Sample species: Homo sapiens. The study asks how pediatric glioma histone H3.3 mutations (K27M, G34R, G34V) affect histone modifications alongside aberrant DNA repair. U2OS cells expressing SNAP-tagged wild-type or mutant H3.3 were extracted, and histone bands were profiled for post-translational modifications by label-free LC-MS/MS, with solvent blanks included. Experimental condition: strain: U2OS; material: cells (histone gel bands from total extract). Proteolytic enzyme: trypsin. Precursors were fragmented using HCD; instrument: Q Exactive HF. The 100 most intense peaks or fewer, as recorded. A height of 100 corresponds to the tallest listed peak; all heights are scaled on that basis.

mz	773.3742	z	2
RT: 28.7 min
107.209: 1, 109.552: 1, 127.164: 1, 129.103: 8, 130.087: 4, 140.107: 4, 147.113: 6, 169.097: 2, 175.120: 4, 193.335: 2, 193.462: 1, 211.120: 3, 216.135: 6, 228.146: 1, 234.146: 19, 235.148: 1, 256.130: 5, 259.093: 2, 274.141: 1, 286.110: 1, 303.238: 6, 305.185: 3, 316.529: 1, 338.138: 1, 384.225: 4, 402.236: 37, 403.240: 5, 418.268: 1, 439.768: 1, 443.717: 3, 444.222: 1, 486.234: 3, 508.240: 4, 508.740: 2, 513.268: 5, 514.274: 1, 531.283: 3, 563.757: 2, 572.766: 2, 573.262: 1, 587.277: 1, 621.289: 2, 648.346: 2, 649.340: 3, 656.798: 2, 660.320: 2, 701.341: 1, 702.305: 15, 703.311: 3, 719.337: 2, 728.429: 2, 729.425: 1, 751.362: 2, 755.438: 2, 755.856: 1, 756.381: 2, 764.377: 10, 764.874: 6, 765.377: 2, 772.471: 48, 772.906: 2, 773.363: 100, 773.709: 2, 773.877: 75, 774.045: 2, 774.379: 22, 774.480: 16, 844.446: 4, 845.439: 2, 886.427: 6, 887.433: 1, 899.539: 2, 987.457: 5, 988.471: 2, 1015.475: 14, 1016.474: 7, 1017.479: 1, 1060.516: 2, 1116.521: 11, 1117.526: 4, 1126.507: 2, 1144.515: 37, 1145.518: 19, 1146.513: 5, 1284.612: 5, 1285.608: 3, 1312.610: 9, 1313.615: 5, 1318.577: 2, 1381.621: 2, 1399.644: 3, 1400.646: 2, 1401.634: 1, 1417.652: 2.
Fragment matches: 147.113 -> y1 | 234.146 -> y2 | 305.185 -> y3 | 402.236 -> y4 | 531.283 -> y5 | 660.320 -> y6 | 844.446 -> y7 | 1060.516 -> y9 | 228.146 -> b2 | 486.234 -> b4 | 587.277 -> b5 | 702.305 -> b6 | 886.427 -> b7 | 443.717 -> b7^2 | 1015.475 -> b8 | 508.240 -> b8^2 | 1144.515 -> b9 | 572.766 -> b9^2 | 621.289 -> b10^2 | 1312.610 -> b11 | 656.798 -> b11^2 | 1399.644 -> b12 | 129.103 -> y1-H2O | 130.087 -> y1-NH3 | 216.135 -> y2-H2O | 384.225 -> y4-H2O | 513.268 -> y5-H2O | 211.120 -> b2-NH3 | 1126.507 -> b9-H2O | 563.757 -> b9-H2O^2 | 1381.621 -> b12-H2O | 1116.521 -> a9 | 1284.612 -> a11 | 764.377 -> precursor-H2O^2 | 169.097 -> internal PA | 256.130 -> internal PAS | 259.093 -> internal EE | 235.148 -> y2 13C | 403.240 -> y4 13C | 444.222 -> b7^2 13C | 508.740 -> b8^2 13C | 514.274 -> y5-H2O 13C | 573.262 -> b9^2 13C | 703.311 -> b6 13C | 764.874 -> precursor-H2O^2 13C | 765.377 -> precursor-H2O^2 13C2 | 887.433 -> b7 13C | 1016.474 -> b8 13C | 1017.479 -> b8 13C2 | 1117.526 -> a9 13C | 1145.518 -> b9 13C | 1146.513 -> b9 13C2 | 1285.608 -> a11 13C | 1313.615 -> b11 13C | 1400.646 -> b12 13C
Shortlist:
  AREETDK(prop)EEPASK: fairly confident, 90%
Cleavages seen: 10 of 12
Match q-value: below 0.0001
Protein: Lupus La protein (SSB, P05455)
Protein's organism: Homo sapiens
Residues whose order the peaks leave open: A1-R2